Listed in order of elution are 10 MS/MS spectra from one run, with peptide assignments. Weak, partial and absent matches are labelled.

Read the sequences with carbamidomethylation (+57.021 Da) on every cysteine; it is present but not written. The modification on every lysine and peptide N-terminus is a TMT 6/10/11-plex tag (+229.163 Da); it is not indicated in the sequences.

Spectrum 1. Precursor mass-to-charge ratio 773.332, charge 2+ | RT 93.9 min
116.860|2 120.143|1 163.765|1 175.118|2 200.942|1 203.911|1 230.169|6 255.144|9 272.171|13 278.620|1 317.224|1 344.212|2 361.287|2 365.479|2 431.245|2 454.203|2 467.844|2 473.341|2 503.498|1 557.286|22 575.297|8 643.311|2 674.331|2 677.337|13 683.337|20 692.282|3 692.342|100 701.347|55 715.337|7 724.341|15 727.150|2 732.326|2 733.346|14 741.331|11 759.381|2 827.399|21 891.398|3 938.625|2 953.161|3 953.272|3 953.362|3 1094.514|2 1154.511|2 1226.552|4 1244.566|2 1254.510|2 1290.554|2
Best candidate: GGSGSPSGGM[+15.9949]SS[+79.9663]PR [75%]; alternatively GGSGSPSGGM[+15.9949]S[+79.9663]SPR [10%]
Localization is not certain.
Peaks accounted for (best match): 175.118 y1 | 230.169 cleaved tag | 255.144 y2-NH3 | 272.171 y2 | 344.212 b2 | 431.245 b3 | 557.286 b5-H2O | 575.297 b5 | 724.341 precursor-H3PO4++ | 741.331 precursor-CH4SO++ | 759.381 b7

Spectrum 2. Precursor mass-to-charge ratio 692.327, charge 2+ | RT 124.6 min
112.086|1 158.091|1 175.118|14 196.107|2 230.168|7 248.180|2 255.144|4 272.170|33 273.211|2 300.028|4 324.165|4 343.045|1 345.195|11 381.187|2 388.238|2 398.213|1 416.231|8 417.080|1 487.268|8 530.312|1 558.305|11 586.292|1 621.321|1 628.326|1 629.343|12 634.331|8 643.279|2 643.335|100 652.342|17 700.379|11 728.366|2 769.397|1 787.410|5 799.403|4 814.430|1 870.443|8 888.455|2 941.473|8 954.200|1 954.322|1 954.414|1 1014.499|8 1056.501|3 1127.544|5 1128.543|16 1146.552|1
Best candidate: DAAAAASTGS[+79.9663]PR [99%]
Formula: C50[13C]4H92N16[15N]O23P
Matched intensity: 77%
Bond coverage: 10 of 11
Source protein: EF-hand domain-containing protein (CHLRE_09g401550v5, A0A2K3DCR9)
Taxon: Chlamydomonas reinhardtii
Residues the ladder does not order: G9-S10
Peaks accounted for: 112.086 imm(R-NH3) | 158.091 y1-NH3 | 175.118 y1 | 230.168 cleaved tag | 255.144 y2-NH3 | 272.170 y2 | 345.195 b1 | 388.238 a2 | 398.213 y4-H3PO4 | 416.231 b2 | 487.268 b3 | 530.312 a4 | 558.305 b4 | 586.292 y6-H3PO4 | 629.343 b5 | 643.335 precursor-H3PO4++ | 700.379 b6 | 728.366 y8-H3PO4 | 769.397 b7-H2O | 787.410 b7 | 799.403 y9-H3PO4 | 870.443 b8-H2O | 888.455 b8 | 941.473 y11-H3PO4 | 1014.499 b10-H3PO4

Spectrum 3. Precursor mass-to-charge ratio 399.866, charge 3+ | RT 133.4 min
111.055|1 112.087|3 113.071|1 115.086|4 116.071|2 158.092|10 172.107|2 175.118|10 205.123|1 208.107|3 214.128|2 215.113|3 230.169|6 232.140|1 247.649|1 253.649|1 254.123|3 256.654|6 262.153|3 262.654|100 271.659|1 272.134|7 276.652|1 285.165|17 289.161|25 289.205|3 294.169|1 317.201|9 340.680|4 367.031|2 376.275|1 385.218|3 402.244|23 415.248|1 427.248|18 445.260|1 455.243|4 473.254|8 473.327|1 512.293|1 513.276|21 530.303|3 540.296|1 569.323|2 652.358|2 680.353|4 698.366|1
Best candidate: SSS[+79.9663]PQLGGR [65%]; alternatively SS[+79.9663]SPQLGGR [35%]
Localization is not certain.
Source protein: Cilia- and flagella-associated protein 74 (CFAP74, D4P3R7)
Taxon: Chlamydomonas reinhardtii
Peaks accounted for (best match): 112.087 imm(R-NH3) | 158.092 y1-NH3 | 175.118 y1 | 214.128 y2-H2O | 215.113 y2-NH3 | 230.169 cleaved tag | 232.140 y2 | 272.134 y3-NH3 | 289.161 y3 | 289.205 a1 | 317.201 b1 | 385.218 y4-NH3 | 402.244 y4 | 473.254 b3-H3PO4 | 513.276 y5-NH3 | 530.303 y5 | 698.366 b5-H3PO4

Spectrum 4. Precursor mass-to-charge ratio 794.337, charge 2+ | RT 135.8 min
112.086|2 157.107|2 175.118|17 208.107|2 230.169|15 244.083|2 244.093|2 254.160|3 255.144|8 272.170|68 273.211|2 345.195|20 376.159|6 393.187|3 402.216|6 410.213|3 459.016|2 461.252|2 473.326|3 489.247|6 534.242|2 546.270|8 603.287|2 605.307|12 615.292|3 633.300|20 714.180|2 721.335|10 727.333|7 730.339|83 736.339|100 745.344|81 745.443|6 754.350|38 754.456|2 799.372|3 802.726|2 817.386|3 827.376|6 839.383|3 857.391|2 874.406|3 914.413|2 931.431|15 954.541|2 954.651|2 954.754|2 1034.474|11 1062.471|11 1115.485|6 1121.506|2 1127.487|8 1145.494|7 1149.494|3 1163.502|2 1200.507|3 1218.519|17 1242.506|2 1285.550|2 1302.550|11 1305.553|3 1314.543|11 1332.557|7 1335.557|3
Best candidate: DGSGSPSGGMSS[+79.9663]PR [99%]
Formula: C56[13C]4H100N18[15N]O27PS
Matched intensity: 50%
Bond coverage: 12 of 13
Residues the ladder does not order: P6-S7
Peaks accounted for: 112.086 imm(R-NH3) | 157.107 y1-H2O | 175.118 y1 | 230.169 cleaved tag | 254.160 y2-H2O | 255.144 y2-NH3 | 272.170 y2 | 345.195 b1 | 402.216 b2 | 461.252 a3 | 489.247 b3 | 546.270 b4 | 605.307 a5 | 615.292 b5-H2O | 633.300 b5 | 745.344 precursor-H3PO4++ | 799.372 b7-H2O | 817.386 b7 | 857.391 y9-H3PO4 | 874.406 b8 | 931.431 b9 | 1034.474 a10 | 1062.471 b10 | 1121.506 a11 | 1145.494 y13-H3PO4 | 1149.494 b11 | 1218.519 b12-H3PO4

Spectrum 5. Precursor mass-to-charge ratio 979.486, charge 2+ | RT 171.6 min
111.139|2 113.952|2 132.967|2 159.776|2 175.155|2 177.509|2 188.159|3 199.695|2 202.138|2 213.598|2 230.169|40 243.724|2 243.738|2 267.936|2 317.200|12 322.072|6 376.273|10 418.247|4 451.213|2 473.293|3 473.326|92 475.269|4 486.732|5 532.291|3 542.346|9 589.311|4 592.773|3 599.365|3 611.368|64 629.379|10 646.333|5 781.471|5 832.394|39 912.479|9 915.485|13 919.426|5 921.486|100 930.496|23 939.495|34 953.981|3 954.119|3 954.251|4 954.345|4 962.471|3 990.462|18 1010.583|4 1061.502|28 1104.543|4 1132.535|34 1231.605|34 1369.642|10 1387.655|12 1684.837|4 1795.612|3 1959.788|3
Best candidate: STGGGGADSAAAVSS[+79.9663]PK [98%]
Formula: C72[13C]8H135N20[15N]2O32P
Matched intensity: 57%
Bond coverage: 14 of 16
Source protein: Uncharacterized protein (CHLRE_03g176600v5, A0A2K3DXH3)
Taxon: Chlamydomonas reinhardtii
Residues the ladder does not order: A7-D8, S14-S15
Peaks accounted for: 230.169 cleaved tag | 317.200 b1 | 376.273 y1 | 418.247 b2 | 473.326 y2 | 475.269 b3 | 532.291 b4 | 542.346 y3-H3PO4 | 589.311 b5 | 629.379 y4-H3PO4 | 646.333 b6 | 832.394 b8 | 919.426 b9 | 930.496 precursor-H3PO4++ | 962.471 a10 | 990.462 b10 | 1061.502 b11 | 1104.543 a12 | 1132.535 b12 | 1231.605 b13 | 1369.642 y12 | 1387.655 b15-H3PO4

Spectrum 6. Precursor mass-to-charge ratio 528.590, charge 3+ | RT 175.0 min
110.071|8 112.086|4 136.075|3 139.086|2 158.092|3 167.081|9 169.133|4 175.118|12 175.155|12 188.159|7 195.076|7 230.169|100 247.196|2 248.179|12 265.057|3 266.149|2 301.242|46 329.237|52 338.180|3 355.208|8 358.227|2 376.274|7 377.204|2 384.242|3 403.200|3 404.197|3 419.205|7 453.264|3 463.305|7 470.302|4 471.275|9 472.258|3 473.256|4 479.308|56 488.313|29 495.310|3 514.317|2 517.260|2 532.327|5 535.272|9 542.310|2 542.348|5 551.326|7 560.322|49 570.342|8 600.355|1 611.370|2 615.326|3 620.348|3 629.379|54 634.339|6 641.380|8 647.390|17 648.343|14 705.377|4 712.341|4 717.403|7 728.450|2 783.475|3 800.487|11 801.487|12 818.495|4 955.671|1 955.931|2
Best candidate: M[+15.9949]ASVAPS[+79.9663]PVPM[+15.9949]R [90%]
Formula: C61[13C]4H112N16[15N]O22PS2
Matched intensity: 28%
Bond coverage: 7 of 11
Source protein: 1,3-beta-glucan synthase (CHLRE_13g574900v5, A0A2K3CZX6)
Taxon: Chlamydomonas reinhardtii
Residues the ladder does not order: A2-S3, P6-S7, P8-V9, P10-M11
Peaks accounted for: 112.086 imm(R-NH3) | 158.092 y1-NH3 | 175.118 y1 | 230.169 cleaved tag | 355.208 y3-CH4SO | 377.204 b1 | 384.242 b2-CH4SO | 419.205 y3 | 471.275 b3-CH4SO | 517.260 b3-H2O | 535.272 b3 | 551.326 y5-CH4SO | 570.342 b4-CH4SO | 615.326 y5 | 634.339 b4 | 641.380 b5-CH4SO | 705.377 b5

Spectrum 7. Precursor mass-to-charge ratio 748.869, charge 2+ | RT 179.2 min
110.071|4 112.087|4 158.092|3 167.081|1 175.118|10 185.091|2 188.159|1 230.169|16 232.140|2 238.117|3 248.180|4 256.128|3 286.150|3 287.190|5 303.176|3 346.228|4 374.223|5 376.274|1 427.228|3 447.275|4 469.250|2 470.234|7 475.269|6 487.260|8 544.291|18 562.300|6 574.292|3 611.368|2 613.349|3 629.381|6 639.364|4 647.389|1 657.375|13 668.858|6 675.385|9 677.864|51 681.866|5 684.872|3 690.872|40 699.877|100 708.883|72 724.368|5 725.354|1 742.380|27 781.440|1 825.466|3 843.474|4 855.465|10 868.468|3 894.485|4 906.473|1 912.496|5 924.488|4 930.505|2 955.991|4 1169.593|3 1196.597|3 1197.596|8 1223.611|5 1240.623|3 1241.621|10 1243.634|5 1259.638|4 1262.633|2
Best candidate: GSTS[+79.9663]LPASPSAGR [98%]
Formula: C56[13C]4H103N17[15N]O24P
Matched intensity: 50%
Bond coverage: 10 of 12
Source protein: Uncharacterized protein (CHLRE_15g637050v5, A8JEB9)
Taxon: Chlamydomonas reinhardtii
Residues the ladder does not order: P6-A7, P9-S10
Peaks accounted for: 112.087 imm(R-NH3) | 158.092 y1-NH3 | 167.081 internal-SP-H2O | 175.118 y1 | 185.091 internal-SP | 230.169 cleaved tag | 232.140 y2 | 238.117 internal-PAS-H2O | 256.128 internal-PAS | 286.150 y3-NH3 | 287.190 b1 | 303.176 y3 | 346.228 a2 | 374.223 b2 | 447.275 a3 | 469.250 y5-H2O | 470.234 y5-NH3 | 475.269 b3 | 487.260 y5 | 544.291 b4-H3PO4 | 574.292 y6 | 657.375 b5-H3PO4 | 699.877 precursor-H3PO4++ | 724.368 y8-H2O | 725.354 y8-NH3 | 742.380 y8 | 825.466 b7-H3PO4 | 855.465 y9 | 912.496 b8-H3PO4 | 924.488 y10-H3PO4

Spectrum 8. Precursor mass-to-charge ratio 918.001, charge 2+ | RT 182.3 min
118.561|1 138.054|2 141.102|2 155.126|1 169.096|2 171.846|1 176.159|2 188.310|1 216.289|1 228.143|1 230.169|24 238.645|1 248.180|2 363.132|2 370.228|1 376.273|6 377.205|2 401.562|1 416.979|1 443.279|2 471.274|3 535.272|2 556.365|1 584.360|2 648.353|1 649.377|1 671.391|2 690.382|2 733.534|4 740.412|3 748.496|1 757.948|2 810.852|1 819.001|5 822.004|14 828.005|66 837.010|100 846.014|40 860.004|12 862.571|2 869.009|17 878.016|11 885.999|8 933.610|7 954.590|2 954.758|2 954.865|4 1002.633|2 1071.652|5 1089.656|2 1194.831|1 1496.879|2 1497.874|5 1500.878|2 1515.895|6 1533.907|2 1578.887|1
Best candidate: M[+15.9949]GTLSS[+79.9663]AEKK [65%]; alternatively M[+15.9949]GTLS[+79.9663]SAEKK [20%]
Localization is not certain.
Source protein: Outer dynein arm protein 1 (ODA1, A8JF70)
Taxon: Chlamydomonas reinhardtii
Peaks accounted for (best match): 230.169 cleaved tag | 370.228 b2-CH4SO | 376.273 y1 | 377.205 b1 | 471.274 b3-CH4SO | 535.272 b3 | 584.360 b4-CH4SO | 648.353 b4 | 671.391 b5-CH4SO | 733.534 y2 | 862.571 y3 | 869.009 precursor-H3PO4++ | 885.999 precursor-CH4SO++ | 933.610 y4 | 1002.633 y5-H3PO4 | 1089.656 y6-H3PO4

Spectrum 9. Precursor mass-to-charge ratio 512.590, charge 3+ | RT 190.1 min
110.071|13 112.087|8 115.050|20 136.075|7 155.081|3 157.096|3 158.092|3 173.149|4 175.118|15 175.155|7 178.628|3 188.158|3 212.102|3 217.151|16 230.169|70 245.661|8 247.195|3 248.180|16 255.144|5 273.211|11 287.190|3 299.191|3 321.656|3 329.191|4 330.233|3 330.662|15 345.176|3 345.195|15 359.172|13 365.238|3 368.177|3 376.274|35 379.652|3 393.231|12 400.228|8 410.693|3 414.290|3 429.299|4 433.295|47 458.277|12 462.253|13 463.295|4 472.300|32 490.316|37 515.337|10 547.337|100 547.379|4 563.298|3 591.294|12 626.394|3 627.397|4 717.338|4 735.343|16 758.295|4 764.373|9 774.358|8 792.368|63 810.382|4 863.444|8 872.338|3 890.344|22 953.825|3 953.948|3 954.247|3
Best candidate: YS[+79.9663]ESGGVGGGK [95%]; alternatively YSES[+79.9663]GGVGGGK [5%]
Localization is not certain.
Formula: C57[13C]8H105N14[15N]2O24P
Matched intensity: 62%
Bond coverage: 6 of 10
Source protein: Uncharacterized protein (CHLRE_03g161550v5, A8IFZ1)
Taxon: Chlamydomonas reinhardtii
Residues the ladder does not order: S2-G6
Peaks accounted for (best match): 115.050 internal-GG | 136.075 imm(Y) | 157.096 internal-GV | 217.151 y2++ | 230.169 cleaved tag | 245.661 y3++ | 365.238 a1 | 376.274 y1 | 393.231 b1 | 433.295 y2 | 462.253 b2-H3PO4 | 490.316 y3 | 547.337 y4 | 591.294 b3-H3PO4 | 735.343 b5-H3PO4 | 758.295 b4-H2O | 792.368 b6-H3PO4 | 872.338 b6-H2O | 890.344 b6

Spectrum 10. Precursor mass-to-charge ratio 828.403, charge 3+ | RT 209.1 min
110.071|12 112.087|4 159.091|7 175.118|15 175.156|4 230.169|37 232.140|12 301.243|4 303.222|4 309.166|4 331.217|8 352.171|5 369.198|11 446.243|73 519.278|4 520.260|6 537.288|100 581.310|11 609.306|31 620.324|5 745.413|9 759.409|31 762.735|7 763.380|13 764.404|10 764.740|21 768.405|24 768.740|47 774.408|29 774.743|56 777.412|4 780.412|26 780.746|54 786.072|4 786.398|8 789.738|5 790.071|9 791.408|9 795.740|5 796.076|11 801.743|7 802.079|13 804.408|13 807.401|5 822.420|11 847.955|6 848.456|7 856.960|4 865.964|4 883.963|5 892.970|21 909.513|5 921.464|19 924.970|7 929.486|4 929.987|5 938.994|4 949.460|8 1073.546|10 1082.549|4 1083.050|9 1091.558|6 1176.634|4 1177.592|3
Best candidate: TDYPGWM[+15.9949]GAKPST[+79.9663]PAHGR [98%]
Formula: C101[13C]8H166N27[15N]2O33PS
Matched intensity: 46%
Bond coverage: 10 of 17
Source protein: Uncharacterized protein (CHLRE_06g278194v5, A8J907)
Taxon: Chlamydomonas reinhardtii
Residues the ladder does not order: P4-G5, M7-K10, P11-T13, P14-A15
Peaks accounted for: 110.071 imm(H) | 112.087 imm(R-NH3) | 159.091 imm(W) | 175.118 y1 | 230.169 cleaved tag | 232.140 y2 | 303.222 a1 | 331.217 b1 | 352.171 y3-NH3 | 369.198 y3 | 446.243 b2 | 520.260 y5-NH3 | 537.288 y5 | 581.310 a3 | 609.306 b3 | 620.324 y6-H3PO4 | 763.380 b5 | 791.408 b10++ | 795.740 precursor-H3PO4+++ | 796.076 precursor-H3PO4+++ isotope | 804.408 y8-H3PO4 | 921.464 a6 | 924.970 b13-H3PO4++ | 949.460 b6

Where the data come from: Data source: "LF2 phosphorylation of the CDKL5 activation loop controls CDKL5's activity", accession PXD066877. Taxon: Chlamydomonas reinhardtii. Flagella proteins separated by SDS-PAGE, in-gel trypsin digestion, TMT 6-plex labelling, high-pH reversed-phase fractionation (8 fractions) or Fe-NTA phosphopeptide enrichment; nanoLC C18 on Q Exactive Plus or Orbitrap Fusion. Sample conditions: method: TMT 6-plex, Q Exactive Plus. The proteins had been digested by trypsin. Fragmentation was done with HCD.